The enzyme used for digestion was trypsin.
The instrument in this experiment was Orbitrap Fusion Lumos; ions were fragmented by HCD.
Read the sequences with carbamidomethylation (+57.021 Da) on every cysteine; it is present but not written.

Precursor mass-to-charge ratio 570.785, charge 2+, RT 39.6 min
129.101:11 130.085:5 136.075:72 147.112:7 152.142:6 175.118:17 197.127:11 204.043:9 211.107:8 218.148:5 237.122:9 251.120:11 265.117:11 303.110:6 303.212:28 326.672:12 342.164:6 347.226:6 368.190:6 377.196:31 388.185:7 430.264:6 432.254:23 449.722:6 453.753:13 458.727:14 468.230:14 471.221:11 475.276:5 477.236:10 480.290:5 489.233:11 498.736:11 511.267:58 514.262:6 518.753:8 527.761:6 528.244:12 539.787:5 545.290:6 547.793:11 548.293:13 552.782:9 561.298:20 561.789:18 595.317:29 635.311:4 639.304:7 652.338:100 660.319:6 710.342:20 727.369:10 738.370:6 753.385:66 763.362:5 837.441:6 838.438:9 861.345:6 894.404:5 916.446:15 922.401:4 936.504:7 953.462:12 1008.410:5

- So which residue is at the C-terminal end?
  It is arginine (R).

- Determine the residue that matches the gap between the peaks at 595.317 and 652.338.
  Between the peaks lies a gap of 57.021, matching glycine (G), for which the residue mass is 57.021.

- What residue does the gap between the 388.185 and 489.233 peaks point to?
  Gap 101.048: threonine (T), residue mass 101.048.

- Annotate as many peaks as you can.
  m/z 652.338: y5
m/z 136.075: immonium Y
m/z 753.385: y6
m/z 377.196: y6 2+
m/z 595.317: y4
m/z 303.212: y2
m/z 432.254: y3
m/z 175.118: y1
m/z 916.446: y7
m/z 458.727: y7 2+
m/z 528.244: b5-H2O
m/z 326.672: y5 2+
m/z 471.221: b4-H2O
m/z 197.127: a2
m/z 489.233: b4
m/z 265.117: YT internal
m/z 237.122: YT-CO internal
m/z 388.185: b3
m/z 368.190: y6-H2O 2+
m/z 449.722: y7-H2O 2+
m/z 635.311: y5-NH3

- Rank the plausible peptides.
  - (pyro)-QLYTGYEKR, near certain

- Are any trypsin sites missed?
  Missed sites: 1, after K8.

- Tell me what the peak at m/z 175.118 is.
  m/z 175.118 is y1: the last residue (R), charge 1+.

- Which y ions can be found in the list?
  y1, y2, y3, y4, y5, y6 and y7.